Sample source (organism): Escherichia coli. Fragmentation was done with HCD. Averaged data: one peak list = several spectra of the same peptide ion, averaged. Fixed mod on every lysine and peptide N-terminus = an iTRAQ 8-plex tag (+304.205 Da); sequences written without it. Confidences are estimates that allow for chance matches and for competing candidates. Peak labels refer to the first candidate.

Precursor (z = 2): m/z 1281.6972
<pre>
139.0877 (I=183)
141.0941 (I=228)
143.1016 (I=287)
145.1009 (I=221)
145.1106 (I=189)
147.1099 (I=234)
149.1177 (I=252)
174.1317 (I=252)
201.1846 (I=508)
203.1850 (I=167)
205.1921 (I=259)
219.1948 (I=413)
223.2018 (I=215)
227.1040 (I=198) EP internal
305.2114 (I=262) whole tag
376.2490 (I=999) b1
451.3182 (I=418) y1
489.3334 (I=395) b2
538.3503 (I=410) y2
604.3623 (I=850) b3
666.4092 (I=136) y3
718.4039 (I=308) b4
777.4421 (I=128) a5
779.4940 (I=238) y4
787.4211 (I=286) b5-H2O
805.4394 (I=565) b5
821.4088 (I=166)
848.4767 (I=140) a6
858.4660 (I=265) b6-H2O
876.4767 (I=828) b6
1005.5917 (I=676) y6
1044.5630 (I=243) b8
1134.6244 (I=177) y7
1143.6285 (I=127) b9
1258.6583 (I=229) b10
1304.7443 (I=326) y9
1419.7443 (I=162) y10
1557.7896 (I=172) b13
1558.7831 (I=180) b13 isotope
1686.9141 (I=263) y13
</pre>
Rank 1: ALDNSAPAVDGIEPELQSK
ID confidence: 0.99
Chemical formula: C97[13C]14H184N28[15N]2O38; Monoisotopic mass: 2561.3798 Da; Explained intensity: 72%; Cleavages seen: 15 of 18; Protein match: NADH-quinone oxidoreductase subunit G (nuoG, P33602); Protein's organism: Escherichia coli